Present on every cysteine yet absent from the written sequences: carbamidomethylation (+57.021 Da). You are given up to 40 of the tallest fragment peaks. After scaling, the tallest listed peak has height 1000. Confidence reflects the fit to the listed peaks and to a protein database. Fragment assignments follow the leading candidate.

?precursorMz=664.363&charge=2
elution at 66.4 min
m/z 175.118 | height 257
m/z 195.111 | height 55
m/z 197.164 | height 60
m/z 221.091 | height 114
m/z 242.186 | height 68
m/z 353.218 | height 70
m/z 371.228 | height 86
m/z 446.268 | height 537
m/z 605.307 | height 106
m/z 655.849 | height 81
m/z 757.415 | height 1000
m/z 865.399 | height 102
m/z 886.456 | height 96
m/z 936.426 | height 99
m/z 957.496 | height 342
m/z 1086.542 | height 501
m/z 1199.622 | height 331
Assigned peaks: 175.12: y1; 446.27: y4; 757.42: y7; 886.46: y8; 957.50: y9; 1086.54: y10; 1199.62: y11; 242.19: b2; 371.23: b3; 353.22: b3-H2O; 655.85: parent-NH3(2+)
Assignment: KLEAEPVDTGLR - 99%
Mods: none | Molecular formula: C57H98N16O20 | Share of listed intensity explained: 86% | Backbone bonds with an ion: 7 of 11

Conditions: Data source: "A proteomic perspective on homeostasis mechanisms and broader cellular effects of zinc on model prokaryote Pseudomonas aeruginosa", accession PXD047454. Species: Pseudomonas aeruginosa PAO1. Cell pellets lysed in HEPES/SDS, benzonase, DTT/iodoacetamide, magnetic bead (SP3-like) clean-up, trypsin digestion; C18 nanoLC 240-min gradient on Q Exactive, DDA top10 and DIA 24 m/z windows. The sample: material: cells; medium: M9 minimal medium; time: 16 h (mid-log phase). Protease used: trypsin. Analysis was carried out on Q Exactive.